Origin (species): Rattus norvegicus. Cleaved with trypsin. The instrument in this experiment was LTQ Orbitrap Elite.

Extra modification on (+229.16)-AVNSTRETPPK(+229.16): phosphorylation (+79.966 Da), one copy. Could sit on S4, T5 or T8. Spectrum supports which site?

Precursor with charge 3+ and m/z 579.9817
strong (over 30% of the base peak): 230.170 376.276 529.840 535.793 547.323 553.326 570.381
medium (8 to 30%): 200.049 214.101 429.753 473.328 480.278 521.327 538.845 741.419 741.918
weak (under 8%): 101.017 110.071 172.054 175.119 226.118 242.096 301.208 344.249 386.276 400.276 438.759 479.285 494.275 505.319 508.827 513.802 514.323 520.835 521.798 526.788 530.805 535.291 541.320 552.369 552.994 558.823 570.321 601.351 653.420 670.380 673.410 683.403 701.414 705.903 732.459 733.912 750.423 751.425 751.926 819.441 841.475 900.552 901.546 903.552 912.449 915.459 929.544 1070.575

The modification lies on T8, hence (+229.16)-AVNSTRET(+79.97)PPK(+229.16). Evidence: b6++ at 429.753 and b7++ at 494.275. Fits T8. Does not fit T5. The site that agrees with b6++ at 429.753, b7++ at 494.275 and b4 at 601.351 is T8 and not S4.

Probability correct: 99%
Identified fragments:
ion	m/z
tag ion	230.170
b1	301.208
y1	376.276
b2	400.276
b6++	429.753
y2	473.328
b7++	494.275
b3	514.323
b8-H3PO4++	535.793
precursor-H3PO4+++	547.323
y3-H2O	552.369
y3	570.381
b4	601.351
y4-H3PO4	653.420
y10-H3PO4++	670.380
b6-NH3	841.475
b8-H3PO4	1070.575